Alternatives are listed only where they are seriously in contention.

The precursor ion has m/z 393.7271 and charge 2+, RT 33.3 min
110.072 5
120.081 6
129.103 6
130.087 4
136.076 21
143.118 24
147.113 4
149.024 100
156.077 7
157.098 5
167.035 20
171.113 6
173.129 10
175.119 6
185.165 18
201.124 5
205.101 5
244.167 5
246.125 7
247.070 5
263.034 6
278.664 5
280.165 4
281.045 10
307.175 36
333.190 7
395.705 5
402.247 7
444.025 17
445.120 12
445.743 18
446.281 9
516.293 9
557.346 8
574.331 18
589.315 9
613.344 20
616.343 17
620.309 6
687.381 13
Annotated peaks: 143.12 = a2, 616.34 = y5, 687.38 = y6, 402.25 = y3, 175.12 = y1, 171.11 = b2
Suggested sequence: VADVNLR [toss-up]
Observed mass: 785.440 Da

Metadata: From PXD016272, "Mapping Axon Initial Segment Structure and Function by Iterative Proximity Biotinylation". Derived from Rattus norvegicus. Sample details: strain: Sprague-Dawley; material: primary hippocampal neurons; extract: streptavidin pull-down of biotinylated proteins. The digesting enzyme was trypsin. The peptide ions were fragmented by HCD.